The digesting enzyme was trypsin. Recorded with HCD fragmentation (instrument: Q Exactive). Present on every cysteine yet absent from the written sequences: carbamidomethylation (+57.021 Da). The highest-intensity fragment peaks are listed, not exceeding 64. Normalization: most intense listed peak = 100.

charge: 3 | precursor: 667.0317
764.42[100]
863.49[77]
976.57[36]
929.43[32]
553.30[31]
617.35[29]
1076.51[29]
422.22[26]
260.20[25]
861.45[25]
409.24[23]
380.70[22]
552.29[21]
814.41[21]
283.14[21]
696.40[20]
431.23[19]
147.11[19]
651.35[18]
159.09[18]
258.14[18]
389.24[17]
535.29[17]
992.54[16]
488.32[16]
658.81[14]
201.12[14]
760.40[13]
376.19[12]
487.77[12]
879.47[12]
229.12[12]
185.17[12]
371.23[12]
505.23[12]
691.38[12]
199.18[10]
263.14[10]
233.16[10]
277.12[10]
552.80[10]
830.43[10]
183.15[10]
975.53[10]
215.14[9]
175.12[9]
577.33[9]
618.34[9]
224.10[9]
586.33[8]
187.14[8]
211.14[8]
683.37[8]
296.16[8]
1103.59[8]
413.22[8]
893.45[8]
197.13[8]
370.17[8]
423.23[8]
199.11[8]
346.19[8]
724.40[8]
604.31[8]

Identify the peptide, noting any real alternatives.
GSPPTIPANSTLVFEVELK (99%)

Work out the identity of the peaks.
147.11 is y1; 224.10 is b3-H2O; 260.20 is y2; 283.14 is internal PAN; 296.16 is internal PPT; 370.17 is internal PANS; 371.23 is y3-H2O; 376.19 is internal VFE; 389.24 is y3; 409.24 is internal PPTI; 505.23 is internal FEVE; 535.29 is b6-H2O; 553.30 is b6; 577.33 is internal PPTIPA; 617.35 is y5; 764.42 is y6; 863.49 is y7; 976.57 is y8
Another precursor seems to contribute: SGLFDYVEFTR, charge 2, m/z 667.33; its peaks: 175.12 is y1; 258.14 is b3; 651.35 is y5; 814.41 is y6; 929.43 is y7; 1076.51 is y8